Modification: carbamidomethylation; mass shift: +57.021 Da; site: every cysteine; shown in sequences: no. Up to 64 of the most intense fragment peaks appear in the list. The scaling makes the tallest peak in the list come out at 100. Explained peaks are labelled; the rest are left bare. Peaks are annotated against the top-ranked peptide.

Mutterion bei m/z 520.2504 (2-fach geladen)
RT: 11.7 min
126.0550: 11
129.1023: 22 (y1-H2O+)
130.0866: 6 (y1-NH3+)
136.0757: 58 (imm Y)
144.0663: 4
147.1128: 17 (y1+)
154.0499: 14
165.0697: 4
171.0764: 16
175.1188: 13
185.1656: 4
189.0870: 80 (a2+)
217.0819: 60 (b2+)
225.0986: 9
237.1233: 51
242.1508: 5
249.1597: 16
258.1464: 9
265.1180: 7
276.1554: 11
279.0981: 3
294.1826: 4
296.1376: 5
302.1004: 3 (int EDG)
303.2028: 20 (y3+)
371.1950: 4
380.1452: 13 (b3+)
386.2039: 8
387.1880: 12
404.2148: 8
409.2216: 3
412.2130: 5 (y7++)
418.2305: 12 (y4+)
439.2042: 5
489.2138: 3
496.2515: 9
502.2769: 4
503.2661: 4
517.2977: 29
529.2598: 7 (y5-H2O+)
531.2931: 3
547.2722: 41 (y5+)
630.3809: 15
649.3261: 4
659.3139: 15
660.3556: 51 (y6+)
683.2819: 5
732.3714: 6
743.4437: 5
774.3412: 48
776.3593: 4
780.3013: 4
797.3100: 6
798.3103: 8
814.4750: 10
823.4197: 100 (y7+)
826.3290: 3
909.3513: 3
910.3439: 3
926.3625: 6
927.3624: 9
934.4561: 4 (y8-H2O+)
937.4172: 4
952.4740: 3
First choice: SEYIEDGVK
Reliability: 99%
Chemical formula: C45H70N10O18; Mass error: -0.7 ppm; Share of listed intensity explained: 53%; Bond coverage: 6 of 8; Order not shown by the fragments: S1-E2, G7-V8

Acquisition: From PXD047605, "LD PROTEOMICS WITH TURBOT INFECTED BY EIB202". This one is from Scophthalmus maximus. Experimental condition: material: liver lipid droplets; time: 48 hours post-injection; treatment: PBS injection (control). Protein digestion was performed with trypsin. Spectra from Q Exactive HF, fragmentation method HCD.